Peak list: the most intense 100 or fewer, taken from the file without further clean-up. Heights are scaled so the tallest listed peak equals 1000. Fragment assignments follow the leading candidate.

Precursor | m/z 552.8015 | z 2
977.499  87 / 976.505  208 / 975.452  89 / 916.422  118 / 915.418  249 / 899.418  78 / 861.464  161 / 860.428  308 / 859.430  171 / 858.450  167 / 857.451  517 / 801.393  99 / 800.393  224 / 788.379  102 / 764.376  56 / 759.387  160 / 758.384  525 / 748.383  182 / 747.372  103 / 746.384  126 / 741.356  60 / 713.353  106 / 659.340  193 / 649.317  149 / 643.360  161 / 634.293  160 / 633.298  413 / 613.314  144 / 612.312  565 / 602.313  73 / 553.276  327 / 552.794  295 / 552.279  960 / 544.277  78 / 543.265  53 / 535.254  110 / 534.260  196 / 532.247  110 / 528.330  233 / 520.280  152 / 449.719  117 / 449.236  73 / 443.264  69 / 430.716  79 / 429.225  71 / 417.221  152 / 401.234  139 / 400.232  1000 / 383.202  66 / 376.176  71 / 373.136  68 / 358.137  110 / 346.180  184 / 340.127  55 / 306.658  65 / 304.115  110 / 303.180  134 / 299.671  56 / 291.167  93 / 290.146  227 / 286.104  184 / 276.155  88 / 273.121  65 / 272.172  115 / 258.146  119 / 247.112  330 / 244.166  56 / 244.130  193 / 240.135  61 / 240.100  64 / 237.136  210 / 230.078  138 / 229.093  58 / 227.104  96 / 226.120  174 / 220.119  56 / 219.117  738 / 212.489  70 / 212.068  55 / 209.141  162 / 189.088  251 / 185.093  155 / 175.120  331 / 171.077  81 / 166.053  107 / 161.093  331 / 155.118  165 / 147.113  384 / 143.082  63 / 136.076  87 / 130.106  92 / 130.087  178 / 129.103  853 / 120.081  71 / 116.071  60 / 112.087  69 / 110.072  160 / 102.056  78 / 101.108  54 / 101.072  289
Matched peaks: 147.11 [y1], 449.24 [y4], 520.28 [y5], 649.32 [y6], 748.38 [y7], 861.46 [y8], 976.51 [y9], 244.13 [b2], 129.10 [y1-H2O], 130.09 [y1-NH3], 258.15 [y2-NH3], 226.12 [b2-H2O], 227.10 [b2-NH3], 101.11 [a1], 544.28 [parent-NH3++], 101.07 [immonium Q], 102.06 [immonium E], 130.11 [y1-H2O isotope]
Peptide call: KDIVEASSQK (90%)
PTMs: none
Error: +5.6 ppm
Intensity explained: 19%
Cleavages seen: 7 of 9
From protein: Cap-specific mRNA (nucleoside-2'-O-)-methyltransferase 1 (CMTR1, Q8N1G2)
Likely co-fragmented peptide: TSDSTPDPQR [z=2] - 175.12 [y1], 189.09 [b2], 303.18 [y2], 304.12 [b3], 400.23 [y3], 612.31 [y5], 800.39 [y7], 915.42 [y8]

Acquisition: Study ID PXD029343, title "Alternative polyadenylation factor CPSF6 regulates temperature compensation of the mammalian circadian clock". The sample under study is from Homo sapiens. Sample details: strain: U-2 OS; material: cells. Digestion of the proteins employed trypsin. The mass spectrometer used was Q Exactive HF, with HCD as the fragmentation method.